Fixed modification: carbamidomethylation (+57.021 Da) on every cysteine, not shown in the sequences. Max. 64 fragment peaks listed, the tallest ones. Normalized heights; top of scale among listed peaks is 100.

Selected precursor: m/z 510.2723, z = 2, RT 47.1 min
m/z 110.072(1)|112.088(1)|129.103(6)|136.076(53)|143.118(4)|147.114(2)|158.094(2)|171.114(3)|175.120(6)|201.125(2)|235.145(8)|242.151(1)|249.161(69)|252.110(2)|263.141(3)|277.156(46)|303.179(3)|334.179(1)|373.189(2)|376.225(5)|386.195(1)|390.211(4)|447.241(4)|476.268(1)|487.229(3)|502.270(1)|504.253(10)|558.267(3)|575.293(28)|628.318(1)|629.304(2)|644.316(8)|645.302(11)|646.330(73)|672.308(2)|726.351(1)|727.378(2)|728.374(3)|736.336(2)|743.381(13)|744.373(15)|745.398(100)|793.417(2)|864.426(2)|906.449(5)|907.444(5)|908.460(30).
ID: IYVS[-18.0106]ANSGAR
Confidence: 90%
Mods: dehydration on S4 | Chemical formula: C44H70N14O14 | Error: +10.2 ppm | Share of listed intensity explained: 50% | Cleavages seen: 8 of 9 | From protein: Acetyl-CoA carboxylase 1 (ACACA, Q13085) | Protein positions: 1714-1723 | Organism: Homo sapiens | Precursor neutral mass: 1018.530 Da | Residues the ladder does not order: G8-A9
Explained peaks:
m/z 110.072(1) unknown|112.088(1) imm R-NH3|129.103(6) unknown|136.076(53) imm Y|143.118(4) unknown|147.114(2) unknown|158.094(2) y1-NH3|171.114(3) unknown|175.120(6) y1|201.125(2) unknown|235.145(8) int YV-CO|242.151(1) unknown|249.161(69) a2|252.110(2) unknown|263.141(3) int YV|277.156(46) b2|303.179(3) y3|334.179(1) unknown|373.189(2) y4-NH3|376.225(5) b3|386.195(1) unknown|390.211(4) y4|447.241(4) unknown|476.268(1) unknown|487.229(3) y5-NH3|502.270(1) unknown|504.253(10) y5|558.267(3) y6-NH3|575.293(28) y6|628.318(1) unknown|629.304(2) unknown|644.316(8) y7|645.302(11) unknown|646.330(73) unknown|672.308(2) unknown|726.351(1) y8-NH3|727.378(2) unknown|728.374(3) unknown|736.336(2) unknown|743.381(13) y8|744.373(15) unknown|745.398(100) unknown|793.417(2) unknown|864.426(2) unknown|906.449(5) y9|907.444(5) unknown|908.460(30) unknown.

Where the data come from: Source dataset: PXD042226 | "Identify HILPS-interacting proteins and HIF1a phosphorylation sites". Sample: Homo sapiens. Conditions of this sample: material: RNA pull-down eluate; treatment: bait: biotinylated sense HILPS RNA. The digestion used trypsin. Tandem mass spectra were obtained on Q Exactive by means of HCD fragmentation.